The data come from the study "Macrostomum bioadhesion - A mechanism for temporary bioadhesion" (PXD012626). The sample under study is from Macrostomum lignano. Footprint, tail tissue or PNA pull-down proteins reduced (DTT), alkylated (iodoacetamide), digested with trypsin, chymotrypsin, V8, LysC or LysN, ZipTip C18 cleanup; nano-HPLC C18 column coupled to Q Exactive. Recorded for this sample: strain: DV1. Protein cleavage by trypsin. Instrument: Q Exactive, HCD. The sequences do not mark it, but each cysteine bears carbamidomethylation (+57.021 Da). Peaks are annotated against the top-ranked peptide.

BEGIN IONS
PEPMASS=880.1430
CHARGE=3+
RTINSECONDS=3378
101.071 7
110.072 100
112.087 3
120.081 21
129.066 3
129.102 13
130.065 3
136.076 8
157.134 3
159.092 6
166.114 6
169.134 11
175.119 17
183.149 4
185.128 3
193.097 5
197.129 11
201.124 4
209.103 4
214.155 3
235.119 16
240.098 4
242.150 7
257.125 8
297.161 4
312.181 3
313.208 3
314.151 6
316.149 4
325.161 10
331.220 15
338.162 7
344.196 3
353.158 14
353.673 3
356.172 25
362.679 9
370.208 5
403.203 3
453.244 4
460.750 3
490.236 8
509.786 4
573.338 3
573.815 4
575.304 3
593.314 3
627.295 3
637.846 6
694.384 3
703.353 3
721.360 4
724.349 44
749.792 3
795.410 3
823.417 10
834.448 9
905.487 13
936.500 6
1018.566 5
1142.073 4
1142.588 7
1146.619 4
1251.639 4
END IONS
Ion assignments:
- 175.119: y1+
- 403.203: y5+
- 490.236: y6+
- 627.295: y7+
- 314.151: y7++
- 724.349: y8+
- 362.679: y8++
- 823.417: y9+
- 936.500: y10+
- 1251.639: y13+
- 353.158: b4+
- 721.360: b8+
- 834.448: b9+
- 905.487: b10+
- 453.244: b10++
- 1018.566: b11+
- 509.786: b11++
- 1146.619: b12+
- 573.815: b12++
- 637.846: b13++
- 694.384: b14++
- 795.410: b16++
- 353.673: y8-H2O++
- 703.353: b8-H2O+
- 325.161: a4+
- 129.066: internal GA
- 157.134: internal IA-CO
- 169.134: internal VP-CO
- 185.128: internal IA
- 197.129: internal VP
- 201.124: internal SL
- 209.103: internal AH
- 214.155: internal LQ-CO
- 235.119: internal HP
- 242.150: internal LQ
- 257.125: internal QQ
- 316.149: internal ISD
- 370.208: internal LQQ
- 101.071: imm(Q)
- 110.072: imm(H)
- 112.087: imm(R-NH3)
ID: SGAHPASLIALQQISDLLVPHSGGGGR
Confidence: 99%
Alternative assignments: n/a
Chemical formula: C114H188N36O36
Calculated monoisotopic mass: 2637.3987 Da
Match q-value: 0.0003
Residues whose order the peaks leave open: S1-H4, P5-L8, S15-D16